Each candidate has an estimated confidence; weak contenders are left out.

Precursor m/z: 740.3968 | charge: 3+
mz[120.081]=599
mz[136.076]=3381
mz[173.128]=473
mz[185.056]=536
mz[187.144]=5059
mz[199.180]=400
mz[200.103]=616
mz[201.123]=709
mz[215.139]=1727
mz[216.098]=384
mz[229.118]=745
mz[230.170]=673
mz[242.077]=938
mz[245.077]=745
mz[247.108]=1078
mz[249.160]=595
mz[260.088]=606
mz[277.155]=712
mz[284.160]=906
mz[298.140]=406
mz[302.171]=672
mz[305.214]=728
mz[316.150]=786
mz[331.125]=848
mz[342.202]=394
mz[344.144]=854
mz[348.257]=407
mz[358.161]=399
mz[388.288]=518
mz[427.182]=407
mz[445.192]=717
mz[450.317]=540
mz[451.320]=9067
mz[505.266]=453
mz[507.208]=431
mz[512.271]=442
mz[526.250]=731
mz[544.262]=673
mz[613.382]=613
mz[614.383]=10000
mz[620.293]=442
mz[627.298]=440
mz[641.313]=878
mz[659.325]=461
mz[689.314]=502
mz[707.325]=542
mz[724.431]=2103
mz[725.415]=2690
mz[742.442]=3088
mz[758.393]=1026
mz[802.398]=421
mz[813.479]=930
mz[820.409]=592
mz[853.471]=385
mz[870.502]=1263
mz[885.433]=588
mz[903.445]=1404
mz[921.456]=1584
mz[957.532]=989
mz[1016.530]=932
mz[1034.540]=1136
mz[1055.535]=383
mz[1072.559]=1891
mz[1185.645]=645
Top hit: TLSLDEVYLIDSGAQYK[TMTpro]
Assignment confidence: 99%
Alternative assignments: -
Formula: C94[13C]7H160N20[15N]2O33 | Monoisotopic mass: 2218.1694 Da | Matched intensity: 86% | Bonds covered: 13 of 16 | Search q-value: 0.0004 | Order not shown by the fragments: T1-L2, L4-E6
Peak labels: immonium Y (136.076) | internal LS-CO (173.128) | a2 (187.144) | internal AQ (200.103) | internal LS (201.123) | b2 (215.139) | internal SGA (216.098) | internal LD (229.118) | internal DSG-H2O (242.077) | internal DE (245.077) | internal YL-CO (249.160) | internal DSG (260.088) | internal YL (277.155) | b3-H2O (284.160) | internal SLD-H2O (298.140) | b3 (302.171) | whole tag (305.214) | internal SLD (316.150) | internal DSGA (331.125) | internal LID (342.202) | internal DEV (344.144) | internal LDE (358.161) | internal SLDE (445.192) | y1 (451.320) | internal EVYL (505.266) | internal DEVY (507.208) | b5-H2O (512.271) | y2 (614.383) | b6-H2O (641.313) | b6 (659.325) | y3-H2O (724.431) | y3-NH3 (725.415) | y3 (742.442) | b7 (758.393) | y4 (813.479) | y5-NH3 (853.471) | y5 (870.502) | b8-H2O (903.445) | b8 (921.456) | y6 (957.532) | b9-H2O (1016.530) | b9 (1034.540) | y7-NH3 (1055.535) | y7 (1072.559) | y8 (1185.645)

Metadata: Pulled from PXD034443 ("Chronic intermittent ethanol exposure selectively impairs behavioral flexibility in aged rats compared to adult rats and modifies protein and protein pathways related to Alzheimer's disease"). The biological material was derived from Rattus norvegicus. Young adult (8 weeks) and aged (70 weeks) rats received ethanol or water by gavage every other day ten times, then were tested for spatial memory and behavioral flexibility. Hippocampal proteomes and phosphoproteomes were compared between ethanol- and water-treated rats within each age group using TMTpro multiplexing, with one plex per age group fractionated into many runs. The sample: material: hippocampus; time: young adult (8 weeks old at start); tmt mix: ethanol gavage and water gavage rats; fraction: 18. Enzyme used for proteolysis: trypsin. MS/MS acquired on Q Exactive HF.